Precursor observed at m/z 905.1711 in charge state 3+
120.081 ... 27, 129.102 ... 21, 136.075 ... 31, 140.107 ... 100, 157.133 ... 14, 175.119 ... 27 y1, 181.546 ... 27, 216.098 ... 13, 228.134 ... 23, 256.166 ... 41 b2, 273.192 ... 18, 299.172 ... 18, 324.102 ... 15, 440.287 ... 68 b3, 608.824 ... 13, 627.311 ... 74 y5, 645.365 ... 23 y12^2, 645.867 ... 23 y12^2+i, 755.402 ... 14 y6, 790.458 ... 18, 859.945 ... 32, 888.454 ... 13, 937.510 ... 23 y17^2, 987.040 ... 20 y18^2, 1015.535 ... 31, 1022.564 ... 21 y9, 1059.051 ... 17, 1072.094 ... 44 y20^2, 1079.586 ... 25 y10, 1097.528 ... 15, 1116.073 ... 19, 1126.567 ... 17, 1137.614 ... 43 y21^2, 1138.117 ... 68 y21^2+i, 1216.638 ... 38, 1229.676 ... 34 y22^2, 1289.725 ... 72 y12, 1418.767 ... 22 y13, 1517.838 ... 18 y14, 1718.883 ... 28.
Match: AK(prop)K(prop)MGLVDQLVEPLGPGLKPPEER
Probability correct: 90%
Other possibilities: n/a
Modified residues: propionylation on K2 and propionylation on K3
Chemical formula: C122H205N31O36S
Calculated monoisotopic mass: 2712.4884 Da
Precursor mass error: +1.1 ppm
Matched intensity: 55%
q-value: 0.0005
Taxon: Homo sapiens
Neutral mass: 2712.491 Da
Residues whose order the peaks leave open: A1-K2, G5-L6, D8-L10, P13-L14, P16-L18, P20-E23

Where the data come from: Species listed for the study: Escherichia coli and Homo sapiens. Proteins were proteolysed with trypsin. Acquisition: HCD on Orbitrap Eclipse.